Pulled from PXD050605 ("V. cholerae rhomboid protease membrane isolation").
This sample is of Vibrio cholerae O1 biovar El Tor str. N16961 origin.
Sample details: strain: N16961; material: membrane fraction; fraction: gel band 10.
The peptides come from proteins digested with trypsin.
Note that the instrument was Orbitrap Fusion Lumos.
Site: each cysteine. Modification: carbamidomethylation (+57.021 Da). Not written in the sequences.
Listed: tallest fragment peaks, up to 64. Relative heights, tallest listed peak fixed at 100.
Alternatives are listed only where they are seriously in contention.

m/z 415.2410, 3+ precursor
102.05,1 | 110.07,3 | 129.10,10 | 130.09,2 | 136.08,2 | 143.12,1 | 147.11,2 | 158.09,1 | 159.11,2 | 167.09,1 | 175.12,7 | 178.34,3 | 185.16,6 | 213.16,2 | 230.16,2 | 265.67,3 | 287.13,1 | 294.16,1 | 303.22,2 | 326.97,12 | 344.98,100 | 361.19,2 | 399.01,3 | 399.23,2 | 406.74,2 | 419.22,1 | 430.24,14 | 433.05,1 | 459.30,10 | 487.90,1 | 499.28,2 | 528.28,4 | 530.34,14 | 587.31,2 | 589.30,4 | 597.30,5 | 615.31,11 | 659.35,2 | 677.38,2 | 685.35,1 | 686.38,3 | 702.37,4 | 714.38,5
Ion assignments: 102.05: immonium E, 158.09: y1-NH3, 175.12: y1, 230.16: y4++, 265.67: y5++, 303.22: y2, 399.23: b3, 459.30: y4, 528.28: b4, 530.34: y5, 587.31: a5, 597.30: b5-H2O, 615.31: b5, 686.38: a6, 714.38: b6
Matches:
1. RLEESVAGVKR, 0.99
Chemical formula: C52H94N18O17 | Mass error: -2.6 ppm | Matched intensity: 28% | Bonds covered: 7 of 10 | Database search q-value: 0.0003 | Protein match: Large ribosomal RNA subunit accumulation protein YceD (VC_2026, Q9KQH2) | Observed mass: 1242.701 Da